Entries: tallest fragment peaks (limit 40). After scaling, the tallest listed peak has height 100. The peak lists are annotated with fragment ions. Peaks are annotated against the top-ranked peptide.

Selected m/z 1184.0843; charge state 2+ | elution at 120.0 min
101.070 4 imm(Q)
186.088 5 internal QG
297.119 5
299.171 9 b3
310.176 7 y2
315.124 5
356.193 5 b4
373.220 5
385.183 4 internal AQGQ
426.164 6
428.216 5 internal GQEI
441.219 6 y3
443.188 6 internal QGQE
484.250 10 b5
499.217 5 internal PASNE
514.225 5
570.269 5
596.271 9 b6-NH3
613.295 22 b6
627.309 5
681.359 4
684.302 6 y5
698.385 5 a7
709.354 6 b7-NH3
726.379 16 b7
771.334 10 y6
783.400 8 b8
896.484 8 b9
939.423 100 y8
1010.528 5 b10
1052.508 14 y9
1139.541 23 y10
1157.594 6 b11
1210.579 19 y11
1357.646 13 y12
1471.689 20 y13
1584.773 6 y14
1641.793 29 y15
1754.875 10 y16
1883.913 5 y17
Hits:
1) VAQGQEIGLNFASLPASNEMYK - 99%
PTMs: none
Chemical formula: C104H163N27O34S
Monoisotopic mass: 2366.1576 Da
Mass error: -1.5 ppm
Share of listed intensity explained: 91%
Bond coverage: 16 of 21
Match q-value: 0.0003
Taxon: Heligmosomoides polygyrus
Residues the ladder does not order: V1-Q3, P15-A16, N18-E19, Y21-K22

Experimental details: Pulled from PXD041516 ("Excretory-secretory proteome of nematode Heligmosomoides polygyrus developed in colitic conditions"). The sample derives from Heligmosomoides polygyrus bakeri. Conditions of this sample: material: excretory-secretory products; time: L4 stage (6 days post infection). Proteins were digested with trypsin. Spectra from LTQ Orbitrap Elite.